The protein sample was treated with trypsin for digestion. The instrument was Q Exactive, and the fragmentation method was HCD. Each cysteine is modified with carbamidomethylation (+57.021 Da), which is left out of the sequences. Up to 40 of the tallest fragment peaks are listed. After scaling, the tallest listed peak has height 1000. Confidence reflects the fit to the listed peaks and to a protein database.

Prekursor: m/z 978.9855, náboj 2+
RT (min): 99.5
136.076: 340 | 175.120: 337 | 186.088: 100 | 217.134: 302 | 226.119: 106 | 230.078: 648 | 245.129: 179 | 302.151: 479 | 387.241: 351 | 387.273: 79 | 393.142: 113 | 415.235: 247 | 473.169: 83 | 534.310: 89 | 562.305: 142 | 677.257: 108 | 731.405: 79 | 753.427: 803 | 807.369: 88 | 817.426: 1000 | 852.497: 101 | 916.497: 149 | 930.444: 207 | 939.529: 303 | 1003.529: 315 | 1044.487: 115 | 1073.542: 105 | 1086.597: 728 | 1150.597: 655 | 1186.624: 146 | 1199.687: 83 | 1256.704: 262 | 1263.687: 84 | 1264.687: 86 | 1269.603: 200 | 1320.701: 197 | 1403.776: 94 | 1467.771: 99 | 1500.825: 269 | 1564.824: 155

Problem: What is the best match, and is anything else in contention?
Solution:
* DNYPFGIFSVPM[Oxidation]GEIVR [99%]

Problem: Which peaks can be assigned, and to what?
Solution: 136.076 (imm. Y), 175.120 (y1), 217.134 (internal-PF-CO), 230.078 (b2), 245.129 (internal-PF), 302.151 (internal-PFG), 387.273 (y3), 393.142 (b3), 415.235 (internal-PFGI), 473.169 (b4-NH3), 562.305 (internal-PFGIF), 677.257 (b6-NH3), 753.427 (y7-CH4SO), 807.369 (b7), 817.426 (y7), 852.497 (y8-CH4SO), 916.497 (y8), 939.529 (y9-CH4SO), 1003.529 (y9), 1086.597 (y10-CH4SO), 1150.597 (y10), 1199.687 (y11-CH4SO), 1256.704 (y12-CH4SO), 1263.687 (y11), 1264.687 (y11 M+1), 1320.701 (y12), 1403.776 (y13-CH4SO), 1467.771 (y13), 1500.825 (y14-CH4SO), 1564.824 (y14)

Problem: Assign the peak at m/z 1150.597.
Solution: Peak at m/z 1150.597, assigned y10: the last 10 residues (FSVPMGEIVR), charge 1+.